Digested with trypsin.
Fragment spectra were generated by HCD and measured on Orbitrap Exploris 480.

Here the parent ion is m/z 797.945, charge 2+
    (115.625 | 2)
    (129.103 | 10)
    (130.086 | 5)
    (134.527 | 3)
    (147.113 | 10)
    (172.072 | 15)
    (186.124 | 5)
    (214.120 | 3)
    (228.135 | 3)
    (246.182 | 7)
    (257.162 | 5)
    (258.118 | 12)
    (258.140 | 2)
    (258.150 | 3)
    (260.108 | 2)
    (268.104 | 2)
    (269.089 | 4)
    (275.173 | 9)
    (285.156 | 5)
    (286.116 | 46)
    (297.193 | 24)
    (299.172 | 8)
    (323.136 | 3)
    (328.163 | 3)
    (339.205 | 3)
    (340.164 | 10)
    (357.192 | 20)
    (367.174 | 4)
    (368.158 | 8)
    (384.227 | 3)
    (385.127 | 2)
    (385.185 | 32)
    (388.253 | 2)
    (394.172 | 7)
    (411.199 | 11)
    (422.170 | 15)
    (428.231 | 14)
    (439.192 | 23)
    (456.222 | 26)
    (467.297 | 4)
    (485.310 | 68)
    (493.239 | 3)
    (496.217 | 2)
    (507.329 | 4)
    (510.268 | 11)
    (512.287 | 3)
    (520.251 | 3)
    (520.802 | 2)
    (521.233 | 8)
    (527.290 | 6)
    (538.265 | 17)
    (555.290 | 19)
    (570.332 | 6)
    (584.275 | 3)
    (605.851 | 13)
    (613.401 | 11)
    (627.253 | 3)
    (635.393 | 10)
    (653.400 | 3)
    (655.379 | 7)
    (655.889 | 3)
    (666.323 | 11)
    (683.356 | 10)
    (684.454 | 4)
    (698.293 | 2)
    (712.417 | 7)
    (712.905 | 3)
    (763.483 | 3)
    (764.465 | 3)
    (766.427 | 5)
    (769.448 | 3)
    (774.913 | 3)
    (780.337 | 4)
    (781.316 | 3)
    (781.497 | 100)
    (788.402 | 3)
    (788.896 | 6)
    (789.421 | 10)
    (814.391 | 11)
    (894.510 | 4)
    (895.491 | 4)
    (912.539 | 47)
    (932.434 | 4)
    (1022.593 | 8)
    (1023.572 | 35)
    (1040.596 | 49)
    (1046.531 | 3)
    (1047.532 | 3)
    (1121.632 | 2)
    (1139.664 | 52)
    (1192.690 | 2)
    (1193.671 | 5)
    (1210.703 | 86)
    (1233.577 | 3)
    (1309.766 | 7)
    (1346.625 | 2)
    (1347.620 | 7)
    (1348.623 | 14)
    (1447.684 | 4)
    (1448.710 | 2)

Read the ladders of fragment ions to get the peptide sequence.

Charge 2+ and m/z 797.945 put the neutral mass of the precursor at 1593.875 Da.

Start at 19.018 (water plus a proton) and follow the y series from the C-terminus:
y1 147.113: +128.095 = K
y2 275.173: +128.060 = Q
y3 388.253: +113.080 = L/I
y4 485.310: +97.057 = P
y5 613.401: +128.091 = K
y7 781.497: +168.096 = tentatively A + P, order unknown
y8 912.539: +131.042 = M
y9 1040.596: +128.057 = Q
y10 1139.664: +99.068 = V
y11 1210.703: +71.039 = A
y12 1309.766: +99.063 = V
Interval from the last y ion to the full peptide (MH+): 285.12 = a gap, not read here

From the N-terminus, the b series, with one proton (1.007) as its origin:
b2 172.072: +171.065 = tentatively G + N, order unknown
b3 286.116: +114.044 = N
b4 385.185: +99.069 = V
b5 456.222: +71.037 = A
b6 555.290: +99.068 = V
b7 683.356: +128.066 = Q
b8 814.391: +131.035 = M

Sequence with mass gaps: [gap 171.065]NVAVQM[gap 168.096]KPLQK. Any L could be I.

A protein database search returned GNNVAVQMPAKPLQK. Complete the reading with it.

Gap 171.065 -> GN (171.064)
Gap 168.096 -> PA (168.090)
The peptide's calculated mass is 1593.866 Da.

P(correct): 99%
Identified fragments: 147.113 = y1 | 275.173 = y2 | 388.253 = y3 | 485.310 = y4 | 613.401 = y5 | 781.497 = y7 | 912.539 = y8 | 1040.596 = y9 | 520.802 = y9 2+ | 1139.664 = y10 | 570.332 = y10 2+ | 1210.703 = y11 | 605.851 = y11 2+ | 1309.766 = y12 | 712.417 = y13 2+ | 172.072 = b2 | 286.116 = b3 | 385.185 = b4 | 456.222 = b5 | 555.290 = b6 | 683.356 = b7 | 814.391 = b8 | 129.103 = y1-H2O | 130.086 = y1-NH3 | 257.162 = y2-H2O | 467.297 = y4-H2O | 764.465 = y7-NH3 | 1023.572 = y9-NH3 | 512.287 = y9-NH3 2+ | 1193.671 = y11-NH3 | 268.104 = b3-H2O | 269.089 = b3-NH3 | 367.174 = b4-H2O | 368.158 = b4-NH3 | 439.192 = b5-NH3 | 538.265 = b6-NH3 | 666.323 = b7-NH3 | 258.118 = a3 | 357.192 = a4 | 186.124 = internal NV-CO | 214.120 = internal NV | 228.135 = internal VQ | 260.108 = internal QM | 285.156 = internal NVA | 297.193 = internal PAK | 299.172 = internal AVQ | 328.163 = internal NNV | 339.205 = internal PLQ | 384.227 = internal NVAV | 428.231 = internal MPAK | 507.329 = internal PAKPL | 635.393 = internal PAKPLQ